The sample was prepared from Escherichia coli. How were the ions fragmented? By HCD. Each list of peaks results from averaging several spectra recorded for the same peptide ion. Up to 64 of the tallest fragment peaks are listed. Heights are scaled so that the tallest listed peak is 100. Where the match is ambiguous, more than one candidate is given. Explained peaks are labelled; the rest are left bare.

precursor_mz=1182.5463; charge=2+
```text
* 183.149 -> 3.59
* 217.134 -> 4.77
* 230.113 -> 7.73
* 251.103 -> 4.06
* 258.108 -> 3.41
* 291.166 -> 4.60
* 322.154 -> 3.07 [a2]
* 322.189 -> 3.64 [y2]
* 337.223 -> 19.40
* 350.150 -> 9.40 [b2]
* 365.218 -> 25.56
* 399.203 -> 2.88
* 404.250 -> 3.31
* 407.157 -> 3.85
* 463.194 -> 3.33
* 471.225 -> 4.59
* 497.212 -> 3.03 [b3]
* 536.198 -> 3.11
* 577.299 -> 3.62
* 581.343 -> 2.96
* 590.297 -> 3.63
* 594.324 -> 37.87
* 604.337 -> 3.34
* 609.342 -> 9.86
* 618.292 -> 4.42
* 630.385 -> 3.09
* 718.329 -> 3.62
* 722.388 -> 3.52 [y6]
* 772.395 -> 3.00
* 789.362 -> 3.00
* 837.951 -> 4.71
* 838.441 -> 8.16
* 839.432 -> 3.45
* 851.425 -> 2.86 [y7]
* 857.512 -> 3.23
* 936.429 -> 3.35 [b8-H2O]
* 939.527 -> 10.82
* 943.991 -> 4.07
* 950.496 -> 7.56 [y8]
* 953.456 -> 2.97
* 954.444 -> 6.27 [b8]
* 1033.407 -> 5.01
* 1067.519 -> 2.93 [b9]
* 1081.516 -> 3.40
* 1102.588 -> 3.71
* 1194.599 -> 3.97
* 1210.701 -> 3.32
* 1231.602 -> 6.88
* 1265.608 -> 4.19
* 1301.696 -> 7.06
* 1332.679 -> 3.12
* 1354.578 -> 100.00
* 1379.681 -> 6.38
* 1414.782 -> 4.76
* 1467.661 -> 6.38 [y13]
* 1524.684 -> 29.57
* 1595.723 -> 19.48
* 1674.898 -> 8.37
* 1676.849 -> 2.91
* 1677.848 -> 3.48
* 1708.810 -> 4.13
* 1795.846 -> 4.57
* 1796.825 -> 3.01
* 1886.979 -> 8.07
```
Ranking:
  YWFESLAGIPC(diox)DVEIASEFR [90%]
PTMs: dioxidation on C11 | Elemental formula: C108H154N24O34S | Calculated mass: 2363.0780 Da | Intensity explained: 10% | Protein: Glutamine--fructose-6-phosphate aminotransferase [isomerizing] (glmS, P17169) | Residues: 313-332